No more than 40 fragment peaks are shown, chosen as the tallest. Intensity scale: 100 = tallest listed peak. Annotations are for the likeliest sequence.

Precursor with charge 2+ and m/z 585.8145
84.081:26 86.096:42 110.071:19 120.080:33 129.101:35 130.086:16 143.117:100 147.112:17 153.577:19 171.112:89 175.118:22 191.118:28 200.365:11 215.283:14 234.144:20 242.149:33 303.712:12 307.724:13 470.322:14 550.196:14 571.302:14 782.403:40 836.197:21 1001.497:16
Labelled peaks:
147.112  y1
234.144  y2
782.403  y8
171.112  b2
242.149  b3
129.101  y1-H2O
130.086  y1-NH3
143.117  a2
84.081  imm(K-NH3)
86.096  imm(L/I)
110.071  imm(H)
120.080  imm(F)
Shortlist:
1. GIAFGGPHSISK - 0.90
Modifications: none
Calculated mass: 1169.6193 Da
Precursor mass error: -4.1 ppm
Matched intensity: 71%
Bond coverage: 5 of 11
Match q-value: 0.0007
Protein match: Conserved exported protein (NITMOv2_1358, A0A0K2G9Y7)
Precursor neutral mass: 1169.614 Da
Residues whose order the peaks leave open: G1-I2, G5-I10

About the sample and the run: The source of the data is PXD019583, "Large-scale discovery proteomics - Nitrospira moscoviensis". Sample organism: Nitrospira moscoviensis. Recorded for this sample: run type: fraction series; strain: M-1; genome: NZ_CP011801.1; material: cells; medium: NOB mineral salts medium with nitrite; setting: membrane bioreactor, steady state; extract: soluble protein fraction, high pH reversed-phase fractionated; fraction: high pH fraction 6. Digestion: trypsin. Instrument of acquisition: Q Exactive.